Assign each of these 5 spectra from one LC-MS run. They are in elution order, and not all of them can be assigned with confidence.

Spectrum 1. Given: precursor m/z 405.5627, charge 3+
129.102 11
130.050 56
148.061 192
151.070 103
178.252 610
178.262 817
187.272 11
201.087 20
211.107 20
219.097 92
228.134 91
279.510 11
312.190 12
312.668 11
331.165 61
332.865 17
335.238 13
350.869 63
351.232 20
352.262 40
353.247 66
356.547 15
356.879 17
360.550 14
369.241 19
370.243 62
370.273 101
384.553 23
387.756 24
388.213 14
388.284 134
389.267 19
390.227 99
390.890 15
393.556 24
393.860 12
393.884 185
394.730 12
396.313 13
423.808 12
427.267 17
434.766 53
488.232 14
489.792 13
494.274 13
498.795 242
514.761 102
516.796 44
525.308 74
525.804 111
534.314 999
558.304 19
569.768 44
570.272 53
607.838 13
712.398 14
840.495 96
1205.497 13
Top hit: VQKAKLAEQAE
How sure: 98%
Matched intensity: 41%
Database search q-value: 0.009
Residues the ladder does not order: K3-A4, K5-A7
Explained peaks:
129.102 11 unassigned
130.050 56 y1-18
148.061 192 y1
151.070 103 unassigned
178.252 610 unassigned
178.262 817 unassigned
187.272 11 unassigned
201.087 20 y2-18
211.107 20 b2-17
219.097 92 y2
228.134 91 b2
279.510 11 unassigned
312.190 12 unassigned
312.668 11 unassigned
331.165 61 unassigned
332.865 17 unassigned
335.238 13 unassigned
350.869 63 unassigned
351.232 20 unassigned
352.262 40 unassigned
353.247 66 unassigned
356.547 15 unassigned
356.879 17 unassigned
360.550 14 unassigned
369.241 19 unassigned
370.243 62 b7^2+
370.273 101 unassigned
384.553 23 unassigned
387.756 24 unassigned
388.213 14 unassigned
388.284 134 unassigned
389.267 19 unassigned
390.227 99 unassigned
390.890 15 unassigned
393.556 24 unassigned
393.860 12 unassigned
393.884 185 unassigned
394.730 12 unassigned
396.313 13 unassigned
423.808 12 unassigned
427.267 17 b4
434.766 53 b8^2+
488.232 14 unassigned
489.792 13 b9-18^2+
494.274 13 y9^2+
498.795 242 b9^2+
514.761 102 unassigned
516.796 44 unassigned
525.308 74 b10-18^2+
525.804 111 b10-17^2+
534.314 999 b10^2+
558.304 19 y10^2+
569.768 44 unassigned
570.272 53 unassigned
607.838 13 precursor^2+
712.398 14 unassigned
840.495 96 unassigned
1205.497 13 unassigned

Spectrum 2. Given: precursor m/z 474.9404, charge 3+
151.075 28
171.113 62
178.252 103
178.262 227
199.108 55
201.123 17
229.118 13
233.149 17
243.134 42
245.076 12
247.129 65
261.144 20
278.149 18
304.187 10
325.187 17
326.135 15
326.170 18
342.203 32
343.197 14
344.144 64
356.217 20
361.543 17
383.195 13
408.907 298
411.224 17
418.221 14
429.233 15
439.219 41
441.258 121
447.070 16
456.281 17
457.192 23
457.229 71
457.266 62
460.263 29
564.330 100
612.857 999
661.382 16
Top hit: no reliable match

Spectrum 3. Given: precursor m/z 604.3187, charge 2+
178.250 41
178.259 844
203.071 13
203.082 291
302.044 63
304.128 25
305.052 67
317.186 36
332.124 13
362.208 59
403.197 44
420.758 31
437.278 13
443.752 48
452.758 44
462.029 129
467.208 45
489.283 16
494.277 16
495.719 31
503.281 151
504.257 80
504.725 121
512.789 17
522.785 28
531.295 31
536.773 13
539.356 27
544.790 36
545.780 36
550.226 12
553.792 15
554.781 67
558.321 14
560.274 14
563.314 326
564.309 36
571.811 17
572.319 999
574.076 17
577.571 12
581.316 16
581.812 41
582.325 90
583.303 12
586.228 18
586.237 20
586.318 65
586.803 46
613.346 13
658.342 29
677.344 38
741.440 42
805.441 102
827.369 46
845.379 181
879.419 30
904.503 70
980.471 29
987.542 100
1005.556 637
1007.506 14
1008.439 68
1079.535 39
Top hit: no reliable match

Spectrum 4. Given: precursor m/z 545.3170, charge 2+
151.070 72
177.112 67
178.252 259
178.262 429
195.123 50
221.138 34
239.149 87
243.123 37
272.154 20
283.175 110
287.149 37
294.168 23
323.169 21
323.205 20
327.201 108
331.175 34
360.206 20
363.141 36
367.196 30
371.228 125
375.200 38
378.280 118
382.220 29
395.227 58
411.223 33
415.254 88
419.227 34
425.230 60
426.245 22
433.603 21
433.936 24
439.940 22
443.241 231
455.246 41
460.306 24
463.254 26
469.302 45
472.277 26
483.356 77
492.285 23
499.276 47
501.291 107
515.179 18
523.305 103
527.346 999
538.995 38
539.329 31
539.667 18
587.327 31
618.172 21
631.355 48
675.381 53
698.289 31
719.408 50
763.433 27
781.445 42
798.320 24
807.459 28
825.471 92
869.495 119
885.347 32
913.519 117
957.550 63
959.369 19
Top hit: unidentified

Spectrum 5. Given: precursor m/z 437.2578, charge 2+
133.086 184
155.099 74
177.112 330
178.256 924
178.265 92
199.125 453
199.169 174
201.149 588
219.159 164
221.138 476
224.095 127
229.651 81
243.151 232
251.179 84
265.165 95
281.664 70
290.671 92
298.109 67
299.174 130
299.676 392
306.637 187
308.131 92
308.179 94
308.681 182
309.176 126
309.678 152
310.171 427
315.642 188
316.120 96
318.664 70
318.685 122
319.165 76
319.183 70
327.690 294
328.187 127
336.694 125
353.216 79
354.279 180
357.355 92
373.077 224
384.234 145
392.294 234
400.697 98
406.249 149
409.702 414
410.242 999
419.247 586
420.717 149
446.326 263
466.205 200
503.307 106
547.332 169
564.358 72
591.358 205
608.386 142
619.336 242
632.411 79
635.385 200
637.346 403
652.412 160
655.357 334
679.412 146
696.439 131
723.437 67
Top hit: unknown

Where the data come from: Biological source: Homo sapiens. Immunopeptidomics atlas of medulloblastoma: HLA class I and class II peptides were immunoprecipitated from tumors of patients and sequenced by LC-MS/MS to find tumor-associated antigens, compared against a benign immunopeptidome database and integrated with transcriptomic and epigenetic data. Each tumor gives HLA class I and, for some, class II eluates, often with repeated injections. Recorded for this sample: material: brain tumor tissue; clinical group: medulloblastoma; extract: HLA class I immunoprecipitation (W6/32). Digestion enzyme: none used. Instrument: Orbitrap Fusion Lumos (fragmentation by CID).